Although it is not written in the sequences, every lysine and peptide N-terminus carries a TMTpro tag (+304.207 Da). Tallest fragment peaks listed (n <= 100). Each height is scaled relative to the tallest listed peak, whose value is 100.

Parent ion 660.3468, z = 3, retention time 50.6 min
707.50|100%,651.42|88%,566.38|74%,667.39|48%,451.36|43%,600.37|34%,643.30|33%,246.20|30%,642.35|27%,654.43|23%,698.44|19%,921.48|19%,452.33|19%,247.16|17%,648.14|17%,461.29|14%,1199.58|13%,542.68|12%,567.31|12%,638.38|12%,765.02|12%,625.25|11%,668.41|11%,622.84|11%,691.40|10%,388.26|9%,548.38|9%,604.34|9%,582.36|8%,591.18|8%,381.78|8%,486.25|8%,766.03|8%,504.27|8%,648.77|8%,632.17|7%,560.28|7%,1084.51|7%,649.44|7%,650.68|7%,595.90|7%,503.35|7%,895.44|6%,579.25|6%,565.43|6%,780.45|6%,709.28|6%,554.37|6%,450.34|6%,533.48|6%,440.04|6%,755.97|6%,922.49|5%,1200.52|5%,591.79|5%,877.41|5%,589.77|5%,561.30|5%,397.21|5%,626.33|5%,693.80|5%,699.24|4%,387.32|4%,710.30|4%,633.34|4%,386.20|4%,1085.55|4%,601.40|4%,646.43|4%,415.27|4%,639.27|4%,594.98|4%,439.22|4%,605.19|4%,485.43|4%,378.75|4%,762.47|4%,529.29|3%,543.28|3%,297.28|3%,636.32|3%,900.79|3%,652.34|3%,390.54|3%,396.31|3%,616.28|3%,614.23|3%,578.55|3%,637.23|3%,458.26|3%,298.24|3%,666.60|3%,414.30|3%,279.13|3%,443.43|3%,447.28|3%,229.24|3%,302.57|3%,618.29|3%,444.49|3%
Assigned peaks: 451.36 -> y1 +K; 566.38 -> y2 +D; 667.39 -> y3 +T; 780.45 -> y4 +L; 895.44 -> y5 +D; 604.34 -> b3 +NNA; 691.40 -> b4 +S; 921.48 -> b6 +TE; 461.29 -> b6++; 1084.51 -> b7 +Y; 542.68 -> b7++; 1199.58 -> b8 +D; 600.37 -> b8++; 707.50 -> b10++ +LT; 765.02 -> b11++ +D; 548.38 -> y2-H2O; 649.44 -> y3-H2O; 762.47 -> y4-H2O; 648.14 -> b9-H2O++; 698.44 -> b10-H2O++; 654.43 -> precursor-H2O+++; 567.31 -> y2 iso1; 605.19 -> b3 iso1; 668.41 -> y3 iso1; 922.49 -> b6 iso1; 1085.55 -> b7 iso1; 1200.52 -> b8 iso1
Interpretation: NNASTEYDLTDK, 0.99
Chemical formula: C72[13C]14H137N17[15N]4O31; Calculated monoisotopic mass: 1978.0140 Da; Bond coverage: 8 of 11; Precursor neutral mass: 1978.019 Da

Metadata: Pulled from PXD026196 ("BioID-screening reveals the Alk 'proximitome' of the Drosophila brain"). The origin of the sample is Drosophila melanogaster. Recorded for this sample: material: larval brain; extract: streptavidin pull-down of biotinylated proteins. Proteins were cut into peptides with trypsin. Tandem mass spectra were obtained on Orbitrap Fusion Lumos by means of CID fragmentation. Low-resolution MS/MS; allow 0.5 m/z on fragment masses.